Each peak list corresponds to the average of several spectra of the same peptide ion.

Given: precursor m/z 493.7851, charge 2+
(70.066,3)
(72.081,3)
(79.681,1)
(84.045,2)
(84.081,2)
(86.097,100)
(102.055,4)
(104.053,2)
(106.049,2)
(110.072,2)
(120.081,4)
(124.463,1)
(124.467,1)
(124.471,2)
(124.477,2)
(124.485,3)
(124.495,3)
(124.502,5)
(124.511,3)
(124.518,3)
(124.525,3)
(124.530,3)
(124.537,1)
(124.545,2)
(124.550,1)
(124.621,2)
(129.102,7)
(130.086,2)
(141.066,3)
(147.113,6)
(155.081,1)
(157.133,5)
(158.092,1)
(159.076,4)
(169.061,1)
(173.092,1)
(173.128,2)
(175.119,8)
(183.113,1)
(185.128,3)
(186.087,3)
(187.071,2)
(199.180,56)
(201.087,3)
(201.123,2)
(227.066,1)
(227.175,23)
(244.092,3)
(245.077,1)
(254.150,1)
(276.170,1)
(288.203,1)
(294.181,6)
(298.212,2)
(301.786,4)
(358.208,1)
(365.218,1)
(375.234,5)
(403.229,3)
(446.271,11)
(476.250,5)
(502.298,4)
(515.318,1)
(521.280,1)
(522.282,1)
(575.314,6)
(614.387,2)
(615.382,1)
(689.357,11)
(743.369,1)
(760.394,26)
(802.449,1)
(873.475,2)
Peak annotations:
- 175.12: y1+ +R
- 288.20: y2+ +L
- 375.23: y3+ +S
- 446.27: y4+ +A
- 575.31: y5+ +E
- 689.36: y6+ +N
- 760.39: y7+ +A
- 873.48: y8+ +L
- 227.18: b2+ +LL
- 298.21: b3+ +A
- 158.09: y1-NH3+
- 358.21: y3-NH3+
- 743.37: y7-NH3+
- 199.18: a2+
- 141.07: int. AS-H2O
- 157.13: int. LA-CO
- 159.08: int. AS
- 173.09: int. EA-CO
- 173.13: int. SL-CO
- 183.11: int. SL-H2O
- 185.13: int. LA
- 186.09: int. AN
- 201.09: int. EA
- 201.12: int. SL
- 244.09: int. NE
- 84.05: Imm-E-H2O
- 86.10: Imm-L/I
- 102.06: Imm-E
Proposed sequence: LLANEASLR
ID confidence: 99%
Other possibilities: none in contention
PTMs: none | Chemical formula: C42H75N13O14 | Calculated monoisotopic mass: 985.5556 Da | Intensity explained: 73% | Organism: Escherichia coli

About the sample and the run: Sample source (organism): Escherichia coli. Peptides were fragmented with HCD.